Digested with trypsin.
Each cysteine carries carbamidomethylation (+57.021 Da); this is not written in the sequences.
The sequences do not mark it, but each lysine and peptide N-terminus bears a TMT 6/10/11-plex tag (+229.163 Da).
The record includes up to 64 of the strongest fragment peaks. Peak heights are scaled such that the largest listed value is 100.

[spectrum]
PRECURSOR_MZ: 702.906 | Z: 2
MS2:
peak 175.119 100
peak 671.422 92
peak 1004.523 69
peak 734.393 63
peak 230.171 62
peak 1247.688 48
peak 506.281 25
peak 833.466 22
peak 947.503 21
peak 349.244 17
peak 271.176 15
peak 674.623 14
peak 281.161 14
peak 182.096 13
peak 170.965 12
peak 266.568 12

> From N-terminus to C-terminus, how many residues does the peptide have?
Its length is 10 residues.

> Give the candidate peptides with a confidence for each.
FEIDVNGILR (confidence 0.99)

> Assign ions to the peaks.
y1 (175.119), tag ion (230.171), y2-NH3 (271.176), a1 (349.244), b2 (506.281), y6 (671.422), b4 (734.393), b5 (833.466), b6 (947.503), b7 (1004.523)

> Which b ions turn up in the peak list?
b2, b4, b5, b6 and b7.

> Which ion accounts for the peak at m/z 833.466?
Ion: b5. m/z: 833.466. Corresponds to the first 5 residues (FEIDV), charge 1+.

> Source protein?
Endoplasmic reticulum chaperone BiP (HSPA5, P11021), residues 501 to 510.

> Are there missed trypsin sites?
Count: 0.